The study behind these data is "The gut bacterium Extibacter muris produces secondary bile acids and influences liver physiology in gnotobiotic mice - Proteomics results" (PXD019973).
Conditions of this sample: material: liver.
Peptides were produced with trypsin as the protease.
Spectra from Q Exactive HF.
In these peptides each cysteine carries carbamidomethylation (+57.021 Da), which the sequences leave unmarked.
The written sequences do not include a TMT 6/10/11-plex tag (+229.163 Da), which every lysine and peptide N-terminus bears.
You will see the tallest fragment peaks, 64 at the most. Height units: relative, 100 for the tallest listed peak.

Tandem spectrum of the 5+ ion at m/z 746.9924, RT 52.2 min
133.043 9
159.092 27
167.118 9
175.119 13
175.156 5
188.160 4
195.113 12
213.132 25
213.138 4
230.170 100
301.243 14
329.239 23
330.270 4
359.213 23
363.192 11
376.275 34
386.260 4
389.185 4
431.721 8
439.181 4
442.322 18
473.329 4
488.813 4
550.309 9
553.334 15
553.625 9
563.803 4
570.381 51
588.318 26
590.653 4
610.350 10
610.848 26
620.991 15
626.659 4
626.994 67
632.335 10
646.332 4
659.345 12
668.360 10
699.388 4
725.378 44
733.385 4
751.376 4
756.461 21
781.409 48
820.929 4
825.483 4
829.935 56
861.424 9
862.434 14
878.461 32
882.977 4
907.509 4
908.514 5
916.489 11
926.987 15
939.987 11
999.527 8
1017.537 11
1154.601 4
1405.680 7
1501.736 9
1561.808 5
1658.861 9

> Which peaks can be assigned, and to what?
230.17 = cleaved tag, 626.99 = b11^3, 829.94 = y10^2, 570.38 = b3, 781.41 = y9^2, 725.38 = internal-HKDD, 376.28 = y1, 878.46 = y11^2, 159.09 = Imm-W, 588.32 = internal-KDD, 610.85 = y6^2, 329.24 = b1, 756.46 = b4, 442.32 = b2, 553.33 = y5^2, 926.99 = y12^2, 301.24 = a1, 659.35 = b12^3, 195.11 = internal-PP, 916.49 = b5, 1017.54 = b6, 939.99 = b11^2, 610.35 = internal-HKD, 668.36 = y7^2, 1658.86 = y10, 133.04 = Imm-C(cam), 167.12 = internal-PP-28, 553.63 = y10^3, 550.31 = b9^3, 999.53 = b6-18, 1561.81 = y9, 439.18 = internal-PPED, 646.33 = b8^2, 820.93 = y10-18^2, 488.81 = y4^2, 1154.60 = b7

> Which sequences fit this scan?
1. VIQWCTHHKDDPPPPEDDENKEK, probability 99%